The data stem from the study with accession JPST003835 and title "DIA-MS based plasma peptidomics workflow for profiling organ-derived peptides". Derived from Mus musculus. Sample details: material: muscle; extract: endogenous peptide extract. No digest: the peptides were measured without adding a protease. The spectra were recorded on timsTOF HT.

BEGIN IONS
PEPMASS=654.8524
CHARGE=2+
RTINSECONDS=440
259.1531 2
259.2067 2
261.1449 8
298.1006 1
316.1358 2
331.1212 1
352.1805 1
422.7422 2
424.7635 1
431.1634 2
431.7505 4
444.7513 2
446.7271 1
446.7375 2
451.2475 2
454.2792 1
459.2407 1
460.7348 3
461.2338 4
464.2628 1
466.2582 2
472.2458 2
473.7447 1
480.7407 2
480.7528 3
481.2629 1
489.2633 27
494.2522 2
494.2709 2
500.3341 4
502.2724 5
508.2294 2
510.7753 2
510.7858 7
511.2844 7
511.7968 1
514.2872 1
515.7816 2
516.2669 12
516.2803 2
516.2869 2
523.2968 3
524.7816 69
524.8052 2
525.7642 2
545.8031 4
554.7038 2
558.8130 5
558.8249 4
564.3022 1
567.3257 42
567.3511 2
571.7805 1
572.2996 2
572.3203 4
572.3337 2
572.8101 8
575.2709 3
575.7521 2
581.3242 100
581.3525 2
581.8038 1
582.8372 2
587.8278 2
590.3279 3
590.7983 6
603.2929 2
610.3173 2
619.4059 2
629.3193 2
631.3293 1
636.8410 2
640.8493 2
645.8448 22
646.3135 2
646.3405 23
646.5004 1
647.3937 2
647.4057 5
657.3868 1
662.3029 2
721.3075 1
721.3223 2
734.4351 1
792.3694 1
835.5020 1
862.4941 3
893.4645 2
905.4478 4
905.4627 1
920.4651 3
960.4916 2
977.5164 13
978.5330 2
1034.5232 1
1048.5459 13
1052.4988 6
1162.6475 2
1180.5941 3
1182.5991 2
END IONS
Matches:
1) KKSRFSQDALE (prob. 99%)
Modifications: none
Elemental formula: C56H93N17O19
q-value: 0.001
Protein: Seminal vesicle secretory protein 4 (Svs4, P18419)
Identified fragments: 261.14 y2, 422.74 b7-H2O²⁺, 431.75 b7²⁺, 480.75 b8-NH3²⁺, 489.26 b8²⁺, 500.33 b4, 515.78 b9-H2O²⁺, 516.27 b9-NH3²⁺, 516.28 b9-H2O²⁺ M+1, 524.78 b9²⁺, 572.32 b10-H2O²⁺, 572.81 b10-NH3²⁺, 575.27 y5, 581.32 b10²⁺, 581.80 y10-H2O²⁺, 590.80 y10²⁺, 619.41 a5, 645.84 p-H2O²⁺, 646.34 p-NH3²⁺, 647.39 b5, 662.30 y6, 734.44 b6, 862.49 b7, 960.49 b8-NH3, 977.52 b8, 1048.55 b9, 1052.50 y9, 1180.59 y10